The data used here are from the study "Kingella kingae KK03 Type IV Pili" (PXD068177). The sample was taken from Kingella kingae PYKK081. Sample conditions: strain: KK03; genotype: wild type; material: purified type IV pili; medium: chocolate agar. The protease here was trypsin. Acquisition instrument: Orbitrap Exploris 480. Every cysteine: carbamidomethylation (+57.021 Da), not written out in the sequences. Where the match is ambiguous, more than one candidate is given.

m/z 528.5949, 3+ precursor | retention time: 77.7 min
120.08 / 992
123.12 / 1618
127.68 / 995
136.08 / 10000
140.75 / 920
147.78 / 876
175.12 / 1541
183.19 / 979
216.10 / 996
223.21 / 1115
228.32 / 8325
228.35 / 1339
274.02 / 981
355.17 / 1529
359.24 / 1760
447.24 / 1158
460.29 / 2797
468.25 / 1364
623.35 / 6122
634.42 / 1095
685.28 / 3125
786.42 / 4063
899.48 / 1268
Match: TNDPGAELYYTALR (near certain, 99%)
Modifications: none
Calculated mass: 1582.7627 Da
Intensity explained: 58%
Bonds covered: 7 of 13
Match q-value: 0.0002
Measured neutral mass: 1582.763 Da
Order not shown by the fragments: T1-N2, D3-E7, A12-L13
Fragment annotation: 175.12 [y1], 359.24 [y3], 460.29 [y4], 623.35 [y5], 786.42 [y6], 216.10 [b2], 685.28 [b7], 468.25 [internal-PGAEL], 136.08 [immonium Y]